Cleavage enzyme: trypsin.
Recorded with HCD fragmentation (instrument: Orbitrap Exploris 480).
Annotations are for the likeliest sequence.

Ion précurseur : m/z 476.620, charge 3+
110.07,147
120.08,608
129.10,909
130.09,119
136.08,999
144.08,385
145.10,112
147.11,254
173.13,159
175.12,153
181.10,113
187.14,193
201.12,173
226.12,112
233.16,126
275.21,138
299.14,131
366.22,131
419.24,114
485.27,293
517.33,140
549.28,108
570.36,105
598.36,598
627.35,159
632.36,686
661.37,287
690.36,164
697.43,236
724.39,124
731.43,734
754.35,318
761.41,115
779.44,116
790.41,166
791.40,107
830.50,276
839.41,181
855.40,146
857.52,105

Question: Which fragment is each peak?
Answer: 147.11 y1 +K, 275.21 y2 +K, 517.33 y4 +EL, 632.36 y5 +D, 731.43 y6 +V, 366.22 y6++, 830.50 y7 +V, 485.27 b5, 598.36 b6 +I, 697.43 b7 +V, 129.10 y1-H2O, 130.09 y1-NH3, 226.12 b2-H2O, 570.36 a6

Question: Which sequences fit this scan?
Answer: DKLAGIVVDELKK
Probability: 99%
Other contenders: none close

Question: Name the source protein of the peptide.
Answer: Peptidase M16 inactive domain protein (BILFYP9_03459, A0A6N2WHT5, Bacteroides intestinalis), residues 848 to 860; it is shared, with other genes numbering 7.

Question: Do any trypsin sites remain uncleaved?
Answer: Missed cleavage count: 2; located after K2 and K12.

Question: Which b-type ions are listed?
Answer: b5, b6 and b7.